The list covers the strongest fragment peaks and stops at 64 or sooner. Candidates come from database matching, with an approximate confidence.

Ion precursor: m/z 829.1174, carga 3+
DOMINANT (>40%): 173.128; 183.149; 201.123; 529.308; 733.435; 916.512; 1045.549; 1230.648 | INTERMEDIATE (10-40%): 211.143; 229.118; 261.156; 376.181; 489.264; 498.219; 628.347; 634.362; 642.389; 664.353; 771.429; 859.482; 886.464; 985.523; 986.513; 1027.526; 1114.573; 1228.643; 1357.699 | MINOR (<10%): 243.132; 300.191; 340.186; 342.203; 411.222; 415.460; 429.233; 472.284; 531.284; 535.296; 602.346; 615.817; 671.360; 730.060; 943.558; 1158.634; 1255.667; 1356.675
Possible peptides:
1) AIVGGHVVPIDGDPIEGGTVLIDGGK	near certain, 99%
PTMs: none
Formula: C110H181N29O36
Calculated mass: 2484.3224 Da
Share of listed intensity explained: 64%
Bond coverage: 13 of 25
Taxon: Amycolatopsis mediterranei
Measured neutral mass: 2484.330 Da
Stretches of unproven order: A1-H6, P9-I10, D11-D13, G18-V20, G24-K26
Ions assigned:
261.156	y3 +GGK
376.181	y4 +D
489.264	y5 +I
602.346	y6 +L
859.482	y9 +GTV
916.512	y10 +G
1045.549	y11 +E
1158.634	y12 +I
1255.667	y13 +P
628.347	y13(2+)
535.296	b6
634.362	b7 +V
733.435	b8 +V
943.558	b10 +PI
472.284	b10(2+)
1230.648	b13 +DGD
615.817	b13(2+)
664.353	b14(2+) +P
342.203	y7-H2O(2+)
1027.526	y11-H2O
183.149	PI-CO internal
211.143	PI internal
229.118	ID internal
243.132	IE internal
340.186	PIE internal
498.219	PIDGD internal
Likely interfering peptide: TVVELEVDEIGPSLR/2 at m/z 828.45, with b2 201.123, b3 300.191, b4 429.233, y5 529.308, y6 642.389, b6 671.360, y7 771.429, y8 886.464, y9 985.523, y10 1114.573

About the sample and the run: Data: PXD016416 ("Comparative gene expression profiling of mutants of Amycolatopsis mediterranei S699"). Biological source: Amycolatopsis mediterranei S699. Sample details: material: cells. Enzymatic digestion was performed using trypsin. Source instrument: Q Exactive.